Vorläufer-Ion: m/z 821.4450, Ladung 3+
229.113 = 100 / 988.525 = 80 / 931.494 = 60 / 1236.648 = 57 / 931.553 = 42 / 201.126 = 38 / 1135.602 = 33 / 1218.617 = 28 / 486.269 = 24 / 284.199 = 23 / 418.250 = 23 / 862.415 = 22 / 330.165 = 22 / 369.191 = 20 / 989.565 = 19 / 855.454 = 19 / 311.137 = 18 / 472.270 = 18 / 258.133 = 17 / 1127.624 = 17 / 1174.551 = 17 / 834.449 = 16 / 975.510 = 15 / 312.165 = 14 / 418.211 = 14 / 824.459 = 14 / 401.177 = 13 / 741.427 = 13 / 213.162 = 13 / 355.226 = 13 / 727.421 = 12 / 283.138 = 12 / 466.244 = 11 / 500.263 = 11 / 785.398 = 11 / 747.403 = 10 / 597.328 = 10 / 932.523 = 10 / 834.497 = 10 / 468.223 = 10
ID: VETGVLKPGM[Oxidation]VVTFGPSGLTTEVK
Certainty: 98%
Close rivals: n/a
Modifications: oxidation on M10
Elemental formula: C110H184N26O35S
Calculated monoisotopic mass: 2461.3138 Da
Mass error: -0.3 ppm
Matched intensity: 65%
Observed mass: 2461.313 Da
Peaks accounted for:
a2	201.126
VL internal	213.162
b2	229.113
b3-18	312.165
b3	330.165
b7-18(2+)	355.226
b4-18	369.191
PGM[Oxidation]V internal	401.177
y9(2+)	466.244
b5	486.269
b7	727.421
y7	747.403
b8	824.459
y8	834.449
y9	931.494
y18(2+)	932.523
y10	988.525
b11	1127.624
y11	1135.602
y12-18	1218.617
y12	1236.648

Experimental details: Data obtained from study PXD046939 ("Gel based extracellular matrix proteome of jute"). The sample was sourced from Corchorus olitorius. Sample details: strain: O-4; material: seedling. Peptides were produced with trypsin as the protease. These spectra were measured on TripleTOF 6600.